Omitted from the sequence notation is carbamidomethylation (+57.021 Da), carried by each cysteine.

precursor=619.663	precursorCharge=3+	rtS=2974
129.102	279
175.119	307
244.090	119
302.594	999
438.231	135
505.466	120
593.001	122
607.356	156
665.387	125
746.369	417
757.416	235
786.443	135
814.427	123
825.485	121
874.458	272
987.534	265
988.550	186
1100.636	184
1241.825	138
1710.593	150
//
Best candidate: AGTNGQDLLLKDEVLDR
Probability: 99%
Mods: none; Elemental formula: C78H133N23O29; Theoretical neutral mass: 1855.9640 Da; Backbone bonds with an ion: 8 of 16; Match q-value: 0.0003; From protein: Prephenate dehydrogenase [NADP(+)] (ASPBRDRAFT_51846, A0A1L9UWX2); Location: 281-297; Protein's organism: Aspergillus brasiliensis; Measured neutral mass: 1855.967 Da; Residues whose order the peaks leave open: A1-T3, G5-D7, D12-D16
Peak annotations: 175.119 -> y1; 746.369 -> y6; 874.458 -> y7; 987.534 -> y8; 1100.636 -> y9; 607.356 -> y10 2+; 757.416 -> y13 2+; 814.427 -> y14 2+

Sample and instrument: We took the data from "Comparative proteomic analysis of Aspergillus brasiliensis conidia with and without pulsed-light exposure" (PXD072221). The material is from Aspergillus brasiliensis CBS 101740. Conditions of this sample: strain: CBS 101740; material: conidia; treatment: untreated control; dose: 0 J/cm2. Protein digestion was performed with trypsin. Measured on Q Exactive HF.